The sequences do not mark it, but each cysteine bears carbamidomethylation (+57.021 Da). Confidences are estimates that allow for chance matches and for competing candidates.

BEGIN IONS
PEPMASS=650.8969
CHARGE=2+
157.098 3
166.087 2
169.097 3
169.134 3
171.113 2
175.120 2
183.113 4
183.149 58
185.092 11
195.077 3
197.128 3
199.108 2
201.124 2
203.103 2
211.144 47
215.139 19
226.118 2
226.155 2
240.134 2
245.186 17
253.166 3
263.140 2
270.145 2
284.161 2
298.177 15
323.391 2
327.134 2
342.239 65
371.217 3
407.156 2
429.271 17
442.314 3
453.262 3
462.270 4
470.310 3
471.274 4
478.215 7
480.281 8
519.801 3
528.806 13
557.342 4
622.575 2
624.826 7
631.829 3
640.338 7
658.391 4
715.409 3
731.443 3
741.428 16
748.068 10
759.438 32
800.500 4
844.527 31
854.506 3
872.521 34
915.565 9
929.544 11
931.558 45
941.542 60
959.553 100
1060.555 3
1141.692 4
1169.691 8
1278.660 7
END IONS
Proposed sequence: IRTVSTTISPLL
Assignment confidence: 0.99
Modifications: none | Elemental formula: C58H105N15O18 | Precursor error: +2.3 ppm | Share of listed intensity explained: 85% | From protein: Arachidonate 5-lipoxygenase-activating protein (Alox5ap, P30355) | Organism: Mus musculus | Stretches of unproven order: I1-V4
Fragment annotation: 959.553 b9 | 342.239 y3 | 941.542 b9-H2O | 183.149 internal-PL-CO | 211.144 internal-PL | 931.558 a9 | 872.521 b8 | 759.438 b7 | 844.527 a8 | 215.139 internal-TI | 429.271 y4 | 245.186 y2 | 741.428 b7-H2O | 298.177 internal-ISP | 528.806 b10²⁺ | 185.092 internal-SP | 1169.691 b11 | 480.281 b9²⁺ | 658.391 b6 | 1141.692 a11 | 183.113 internal-TV-H2O | 471.274 b9-H2O²⁺ | 557.342 b5 | 253.166 b2-NH3 | 371.217 b7-H2O²⁺ | 197.128 internal-TI-H2O | 157.098 internal-SP-CO | 442.314 a4 | 470.310 b4 | 731.443 a7 | 854.506 b8-H2O | 519.801 b10-H2O²⁺ | 201.124 internal-TV | 203.103 internal-TT

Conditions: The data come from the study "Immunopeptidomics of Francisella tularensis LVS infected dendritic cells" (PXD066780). The spectra come from peptides that were not subjected to protease digestion. Acquisition instrument: Q Exactive.